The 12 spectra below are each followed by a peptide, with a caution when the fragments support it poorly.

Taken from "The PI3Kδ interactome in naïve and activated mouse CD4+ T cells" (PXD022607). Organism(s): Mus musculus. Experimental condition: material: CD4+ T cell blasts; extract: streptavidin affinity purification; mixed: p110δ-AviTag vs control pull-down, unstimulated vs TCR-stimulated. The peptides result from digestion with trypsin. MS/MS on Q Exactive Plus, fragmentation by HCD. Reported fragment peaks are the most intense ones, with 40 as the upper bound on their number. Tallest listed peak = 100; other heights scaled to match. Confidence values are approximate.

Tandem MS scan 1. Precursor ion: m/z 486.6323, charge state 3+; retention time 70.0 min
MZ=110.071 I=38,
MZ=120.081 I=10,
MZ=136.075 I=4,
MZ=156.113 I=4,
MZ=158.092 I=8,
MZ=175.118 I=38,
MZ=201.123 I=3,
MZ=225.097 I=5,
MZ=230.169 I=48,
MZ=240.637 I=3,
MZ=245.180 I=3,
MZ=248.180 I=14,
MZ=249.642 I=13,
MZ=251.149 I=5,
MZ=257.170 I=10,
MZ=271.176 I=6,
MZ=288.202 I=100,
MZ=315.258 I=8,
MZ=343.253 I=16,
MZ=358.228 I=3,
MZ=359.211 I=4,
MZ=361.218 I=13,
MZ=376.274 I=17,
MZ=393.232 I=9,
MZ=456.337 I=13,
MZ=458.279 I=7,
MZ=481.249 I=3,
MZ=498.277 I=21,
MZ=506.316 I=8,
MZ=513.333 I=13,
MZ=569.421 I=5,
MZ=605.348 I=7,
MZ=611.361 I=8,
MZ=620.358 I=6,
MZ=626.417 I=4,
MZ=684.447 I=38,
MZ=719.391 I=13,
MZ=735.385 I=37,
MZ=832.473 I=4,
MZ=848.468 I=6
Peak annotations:
110.071  imm(H)
120.081  imm(F)
230.169  cleaved tag
257.170  y_2 2+
359.211  b_1
376.274  y_1
458.279  b_2
513.333  y_2
605.348  b_3
626.417  y_3
719.391  b_4
832.473  b_5
Plausible peptides:
  (+229.16)-EVFNLLHK(+229.16): 0.95
Backbone bonds with an ion: 7 of 7; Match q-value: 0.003

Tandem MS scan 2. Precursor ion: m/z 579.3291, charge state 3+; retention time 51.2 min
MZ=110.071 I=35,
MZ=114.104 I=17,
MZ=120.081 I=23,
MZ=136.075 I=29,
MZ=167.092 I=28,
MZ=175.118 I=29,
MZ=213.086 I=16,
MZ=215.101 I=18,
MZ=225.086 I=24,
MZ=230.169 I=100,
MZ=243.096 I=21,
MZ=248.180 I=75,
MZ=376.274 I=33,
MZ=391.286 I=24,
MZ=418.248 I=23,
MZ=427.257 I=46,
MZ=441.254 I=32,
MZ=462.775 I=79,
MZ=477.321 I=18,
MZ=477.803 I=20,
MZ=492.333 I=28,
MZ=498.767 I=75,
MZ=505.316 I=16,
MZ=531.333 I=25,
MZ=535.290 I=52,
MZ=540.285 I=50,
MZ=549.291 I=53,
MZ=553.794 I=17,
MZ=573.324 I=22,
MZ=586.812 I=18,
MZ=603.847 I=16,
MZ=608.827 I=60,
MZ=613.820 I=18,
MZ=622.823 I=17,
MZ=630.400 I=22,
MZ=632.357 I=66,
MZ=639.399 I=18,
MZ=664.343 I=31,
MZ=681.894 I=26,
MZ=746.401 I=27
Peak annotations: nothing assigned
Plausible peptides: no confident match

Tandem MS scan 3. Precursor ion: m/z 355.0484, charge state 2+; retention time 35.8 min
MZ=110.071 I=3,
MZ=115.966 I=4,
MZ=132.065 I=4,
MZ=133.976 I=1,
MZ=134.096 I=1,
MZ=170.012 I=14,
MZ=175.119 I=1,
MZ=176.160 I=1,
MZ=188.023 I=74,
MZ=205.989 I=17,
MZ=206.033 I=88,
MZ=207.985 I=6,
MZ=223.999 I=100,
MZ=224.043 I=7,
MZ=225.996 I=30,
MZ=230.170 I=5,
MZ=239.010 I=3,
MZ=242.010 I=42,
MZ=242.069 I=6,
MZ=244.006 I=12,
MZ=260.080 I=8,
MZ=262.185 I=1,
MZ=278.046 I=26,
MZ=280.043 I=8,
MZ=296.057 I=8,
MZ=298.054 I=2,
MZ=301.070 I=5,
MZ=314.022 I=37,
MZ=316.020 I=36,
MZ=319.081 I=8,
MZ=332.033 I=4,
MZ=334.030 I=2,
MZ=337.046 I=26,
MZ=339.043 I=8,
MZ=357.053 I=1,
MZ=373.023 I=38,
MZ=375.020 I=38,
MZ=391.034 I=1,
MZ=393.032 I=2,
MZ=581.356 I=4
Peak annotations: nothing assigned
Plausible peptides: none found

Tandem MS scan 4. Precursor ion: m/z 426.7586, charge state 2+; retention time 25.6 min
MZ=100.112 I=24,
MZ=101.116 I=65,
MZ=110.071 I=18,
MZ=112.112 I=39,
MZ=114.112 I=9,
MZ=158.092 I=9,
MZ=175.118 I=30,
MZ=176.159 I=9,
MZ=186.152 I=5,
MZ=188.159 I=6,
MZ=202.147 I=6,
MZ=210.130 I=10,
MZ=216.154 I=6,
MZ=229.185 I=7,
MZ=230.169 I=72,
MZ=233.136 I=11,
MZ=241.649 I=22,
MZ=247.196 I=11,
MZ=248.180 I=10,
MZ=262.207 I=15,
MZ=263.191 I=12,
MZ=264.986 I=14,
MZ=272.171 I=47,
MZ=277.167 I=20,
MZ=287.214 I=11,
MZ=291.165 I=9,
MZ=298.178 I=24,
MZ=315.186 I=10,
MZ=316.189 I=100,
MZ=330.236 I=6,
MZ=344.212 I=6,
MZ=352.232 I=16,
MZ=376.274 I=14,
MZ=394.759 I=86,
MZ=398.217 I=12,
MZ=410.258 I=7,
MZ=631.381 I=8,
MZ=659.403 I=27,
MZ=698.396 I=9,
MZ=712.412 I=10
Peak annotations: nothing assigned
Plausible peptides: none found

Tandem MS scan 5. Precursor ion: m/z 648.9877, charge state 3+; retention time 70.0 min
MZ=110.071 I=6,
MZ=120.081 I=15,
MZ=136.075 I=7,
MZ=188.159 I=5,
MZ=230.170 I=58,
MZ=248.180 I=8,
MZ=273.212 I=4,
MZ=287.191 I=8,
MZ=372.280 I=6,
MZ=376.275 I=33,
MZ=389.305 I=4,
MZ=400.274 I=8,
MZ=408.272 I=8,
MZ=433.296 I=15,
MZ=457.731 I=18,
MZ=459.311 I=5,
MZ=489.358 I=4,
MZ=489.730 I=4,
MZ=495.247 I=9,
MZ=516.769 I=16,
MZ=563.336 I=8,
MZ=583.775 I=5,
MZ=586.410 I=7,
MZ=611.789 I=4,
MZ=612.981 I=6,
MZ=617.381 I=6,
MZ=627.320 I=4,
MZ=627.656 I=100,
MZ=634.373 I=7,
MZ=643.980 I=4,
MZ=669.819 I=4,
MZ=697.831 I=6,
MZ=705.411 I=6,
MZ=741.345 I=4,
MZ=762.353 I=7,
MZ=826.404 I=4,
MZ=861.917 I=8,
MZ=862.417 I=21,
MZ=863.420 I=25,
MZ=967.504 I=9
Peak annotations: nothing assigned
Plausible peptides: not identified

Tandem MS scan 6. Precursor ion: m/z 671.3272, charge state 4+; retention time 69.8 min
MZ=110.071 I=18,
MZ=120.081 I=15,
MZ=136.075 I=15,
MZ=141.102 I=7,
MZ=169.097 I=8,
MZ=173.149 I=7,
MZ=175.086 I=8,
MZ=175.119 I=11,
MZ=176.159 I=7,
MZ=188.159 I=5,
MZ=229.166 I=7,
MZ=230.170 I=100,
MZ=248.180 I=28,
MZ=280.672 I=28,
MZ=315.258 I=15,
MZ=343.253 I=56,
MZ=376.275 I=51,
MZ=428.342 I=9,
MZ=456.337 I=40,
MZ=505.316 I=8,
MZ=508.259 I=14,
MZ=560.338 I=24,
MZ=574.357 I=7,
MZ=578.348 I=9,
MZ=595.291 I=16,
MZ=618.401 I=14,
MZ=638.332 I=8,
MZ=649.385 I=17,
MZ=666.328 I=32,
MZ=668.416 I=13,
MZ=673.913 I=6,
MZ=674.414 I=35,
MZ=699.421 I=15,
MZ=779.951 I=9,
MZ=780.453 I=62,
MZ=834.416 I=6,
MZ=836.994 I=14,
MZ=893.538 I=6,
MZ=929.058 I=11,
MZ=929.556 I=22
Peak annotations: nothing assigned
Plausible peptides: no peptide assigned

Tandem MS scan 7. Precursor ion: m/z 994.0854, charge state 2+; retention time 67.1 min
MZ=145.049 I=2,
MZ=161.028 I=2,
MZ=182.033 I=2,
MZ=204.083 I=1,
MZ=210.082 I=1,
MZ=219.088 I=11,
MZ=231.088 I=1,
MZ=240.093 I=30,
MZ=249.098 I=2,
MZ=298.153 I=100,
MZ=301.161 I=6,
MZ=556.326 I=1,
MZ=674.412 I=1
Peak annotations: nothing assigned
Plausible peptides: unknown

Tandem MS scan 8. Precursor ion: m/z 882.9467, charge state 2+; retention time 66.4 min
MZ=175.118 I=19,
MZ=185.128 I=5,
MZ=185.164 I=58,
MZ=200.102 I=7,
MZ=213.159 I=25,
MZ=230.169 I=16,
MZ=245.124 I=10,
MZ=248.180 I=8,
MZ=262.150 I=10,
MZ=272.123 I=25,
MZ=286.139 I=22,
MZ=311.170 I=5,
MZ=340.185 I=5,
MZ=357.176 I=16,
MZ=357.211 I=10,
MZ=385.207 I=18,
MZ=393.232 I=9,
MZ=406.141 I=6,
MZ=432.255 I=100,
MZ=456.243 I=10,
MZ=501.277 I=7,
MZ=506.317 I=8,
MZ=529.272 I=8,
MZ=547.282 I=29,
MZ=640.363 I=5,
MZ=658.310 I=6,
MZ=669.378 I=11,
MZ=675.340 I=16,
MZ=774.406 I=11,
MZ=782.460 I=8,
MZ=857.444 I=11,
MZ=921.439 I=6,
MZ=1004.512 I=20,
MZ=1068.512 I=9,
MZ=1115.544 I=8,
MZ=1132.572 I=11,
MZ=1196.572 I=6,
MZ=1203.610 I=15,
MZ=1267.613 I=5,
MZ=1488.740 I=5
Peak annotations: nothing assigned
Plausible peptides: none found

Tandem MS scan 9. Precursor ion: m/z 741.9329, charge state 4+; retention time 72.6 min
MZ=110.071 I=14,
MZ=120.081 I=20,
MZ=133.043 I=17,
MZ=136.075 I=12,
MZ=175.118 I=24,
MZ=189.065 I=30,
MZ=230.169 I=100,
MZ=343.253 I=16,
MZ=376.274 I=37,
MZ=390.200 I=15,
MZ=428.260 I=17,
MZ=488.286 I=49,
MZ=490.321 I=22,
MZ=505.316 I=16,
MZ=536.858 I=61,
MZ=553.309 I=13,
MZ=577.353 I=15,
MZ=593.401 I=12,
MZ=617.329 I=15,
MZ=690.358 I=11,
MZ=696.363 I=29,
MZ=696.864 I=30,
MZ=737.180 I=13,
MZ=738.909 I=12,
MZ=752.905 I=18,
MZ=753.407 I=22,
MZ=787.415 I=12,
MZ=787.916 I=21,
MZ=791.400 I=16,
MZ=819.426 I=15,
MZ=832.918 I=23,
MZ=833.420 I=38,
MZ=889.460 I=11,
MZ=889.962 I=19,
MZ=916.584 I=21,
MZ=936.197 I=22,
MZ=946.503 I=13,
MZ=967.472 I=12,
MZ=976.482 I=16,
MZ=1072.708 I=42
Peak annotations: nothing assigned
Plausible peptides: unassigned

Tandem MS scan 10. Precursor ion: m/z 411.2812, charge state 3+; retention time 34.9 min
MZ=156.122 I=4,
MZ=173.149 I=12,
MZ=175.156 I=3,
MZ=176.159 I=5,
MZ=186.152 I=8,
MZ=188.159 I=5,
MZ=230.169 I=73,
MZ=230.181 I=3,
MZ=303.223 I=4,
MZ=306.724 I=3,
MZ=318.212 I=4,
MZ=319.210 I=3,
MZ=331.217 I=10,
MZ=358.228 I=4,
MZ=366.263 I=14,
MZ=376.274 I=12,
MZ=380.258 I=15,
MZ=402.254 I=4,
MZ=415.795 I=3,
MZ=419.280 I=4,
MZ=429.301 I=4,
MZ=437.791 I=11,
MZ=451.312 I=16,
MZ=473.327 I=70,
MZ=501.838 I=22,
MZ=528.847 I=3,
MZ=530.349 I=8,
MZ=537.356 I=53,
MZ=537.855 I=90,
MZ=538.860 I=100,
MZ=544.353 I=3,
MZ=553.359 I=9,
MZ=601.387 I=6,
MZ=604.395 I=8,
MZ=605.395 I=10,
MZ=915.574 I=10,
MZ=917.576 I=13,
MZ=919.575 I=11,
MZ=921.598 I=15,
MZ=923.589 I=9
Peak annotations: nothing assigned
Plausible peptides: no peptide assigned

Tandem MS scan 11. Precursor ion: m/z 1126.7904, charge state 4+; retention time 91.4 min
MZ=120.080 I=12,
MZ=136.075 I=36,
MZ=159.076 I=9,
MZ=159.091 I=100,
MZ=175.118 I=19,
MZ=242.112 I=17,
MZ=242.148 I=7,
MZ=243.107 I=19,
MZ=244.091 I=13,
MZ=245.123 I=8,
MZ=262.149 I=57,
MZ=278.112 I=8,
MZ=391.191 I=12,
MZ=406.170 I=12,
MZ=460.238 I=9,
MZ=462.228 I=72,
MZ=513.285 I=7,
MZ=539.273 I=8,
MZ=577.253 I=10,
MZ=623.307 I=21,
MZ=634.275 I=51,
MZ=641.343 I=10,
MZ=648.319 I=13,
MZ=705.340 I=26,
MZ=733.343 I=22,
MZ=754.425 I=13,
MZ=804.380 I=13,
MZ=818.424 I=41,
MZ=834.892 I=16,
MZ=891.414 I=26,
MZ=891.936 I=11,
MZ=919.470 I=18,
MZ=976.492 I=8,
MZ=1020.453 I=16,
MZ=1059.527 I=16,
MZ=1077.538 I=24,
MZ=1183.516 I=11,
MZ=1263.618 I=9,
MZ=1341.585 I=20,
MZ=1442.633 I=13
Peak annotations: nothing assigned
Plausible peptides: no peptide assigned

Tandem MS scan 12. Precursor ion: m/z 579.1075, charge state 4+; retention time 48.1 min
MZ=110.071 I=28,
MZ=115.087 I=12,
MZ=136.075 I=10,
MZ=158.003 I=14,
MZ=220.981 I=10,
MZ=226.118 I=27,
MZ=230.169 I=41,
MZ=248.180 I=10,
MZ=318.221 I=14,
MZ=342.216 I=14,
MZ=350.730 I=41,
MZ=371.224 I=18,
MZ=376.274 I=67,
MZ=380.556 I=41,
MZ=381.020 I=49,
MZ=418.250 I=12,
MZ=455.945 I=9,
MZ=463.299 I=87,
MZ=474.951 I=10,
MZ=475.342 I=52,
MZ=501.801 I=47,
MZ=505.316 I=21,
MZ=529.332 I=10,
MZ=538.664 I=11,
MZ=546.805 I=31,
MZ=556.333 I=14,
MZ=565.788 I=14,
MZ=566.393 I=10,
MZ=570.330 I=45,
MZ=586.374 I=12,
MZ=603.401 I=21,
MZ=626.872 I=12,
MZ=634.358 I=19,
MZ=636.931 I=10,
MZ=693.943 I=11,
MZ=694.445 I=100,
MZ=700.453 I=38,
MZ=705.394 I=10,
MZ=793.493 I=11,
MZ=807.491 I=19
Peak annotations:
226.118  PQ internal
230.169  cleaved tag
342.216  y_4-NH3 2+
350.730  y_4 2+
376.274  y_1
463.299  b_7 3+
475.342  y_2
538.664  b_9 3+
586.374  y_3-NH3
603.401  y_3
636.931  b_6 2+
694.445  b_7 2+
700.453  y_4
807.491  b_9 2+
Plausible peptides:
  (+229.16)-K(+229.16)K(+229.16)GSALDPEPQVK(+229.16): 0.85
  none of these: 0.15
Backbone bonds with an ion: 6 of 12; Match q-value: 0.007; Protein match: Heterochromatin protein 1-binding protein 3 (Hp1bp3, Q3TEA8)